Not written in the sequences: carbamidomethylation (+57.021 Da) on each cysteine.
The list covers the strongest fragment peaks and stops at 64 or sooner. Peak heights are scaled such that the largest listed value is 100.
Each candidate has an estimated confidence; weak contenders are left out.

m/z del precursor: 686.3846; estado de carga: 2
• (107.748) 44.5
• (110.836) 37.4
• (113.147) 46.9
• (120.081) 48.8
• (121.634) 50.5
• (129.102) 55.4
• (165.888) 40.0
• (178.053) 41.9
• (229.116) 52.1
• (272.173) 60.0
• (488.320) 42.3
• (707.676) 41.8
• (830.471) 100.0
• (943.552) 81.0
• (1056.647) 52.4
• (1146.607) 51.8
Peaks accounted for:
488.320,y4
830.471,y7 +NDI
943.552,y8 +L
1056.647,y9 +L
Proposed sequence: EWLLNDILLSR
Posterior probability: 90%
Formula: C63H102N16O18
Cleavages seen: 4 of 10
Protein match: Annexin (ASPBRDRAFT_38696, A0A1L9UX60)
Protein's organism: Aspergillus brasiliensis

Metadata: In terms of species, the sample is from Aspergillus brasiliensis CBS 101740. Sample conditions: strain: CBS 101740; material: conidia; treatment: untreated control; dose: 0 J/cm2. Cleaved with trypsin. The data come from Q Exactive HF.